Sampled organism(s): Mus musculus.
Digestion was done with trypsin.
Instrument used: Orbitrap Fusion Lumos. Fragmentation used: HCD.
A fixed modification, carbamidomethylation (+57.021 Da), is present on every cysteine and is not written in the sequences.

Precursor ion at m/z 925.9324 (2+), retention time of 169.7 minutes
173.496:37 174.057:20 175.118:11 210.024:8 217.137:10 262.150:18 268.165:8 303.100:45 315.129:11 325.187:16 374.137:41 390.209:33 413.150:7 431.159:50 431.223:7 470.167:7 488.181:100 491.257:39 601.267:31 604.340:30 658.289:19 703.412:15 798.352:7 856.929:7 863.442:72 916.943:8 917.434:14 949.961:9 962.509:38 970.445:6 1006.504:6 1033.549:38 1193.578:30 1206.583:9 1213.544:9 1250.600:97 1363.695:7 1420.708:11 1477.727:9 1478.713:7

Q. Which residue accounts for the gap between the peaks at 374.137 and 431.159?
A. The separation is 57.022, consistent with glycine (G) at residue mass 57.021.

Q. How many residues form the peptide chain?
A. The peptide is 18 residues long.

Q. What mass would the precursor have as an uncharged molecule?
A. 1849.850 Da; that is (m/z − 1.00728) times 2.

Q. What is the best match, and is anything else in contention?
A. (ac)-MEAGGLGCAVCVLTGASR - 99%

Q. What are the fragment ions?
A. b1 174.06, y1 175.12, y2 262.15, b2 303.10, internal EAGG 315.13, b3 374.14, y4 390.21, b4-H2O 413.15, b4 431.16, b5-H2O 470.17, b5 488.18, y5 491.26, b6 601.27, y6 604.34, b7 658.29, y7 703.41, y8 863.44, y9 962.51, y10 1033.55, y11 1193.58, y12 1250.60, y13 1363.70, y14 1420.71, y15 1477.73

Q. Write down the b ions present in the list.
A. b1, b2, b3, b4, b5, b6 and b7.

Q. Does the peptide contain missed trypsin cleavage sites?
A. No site was missed.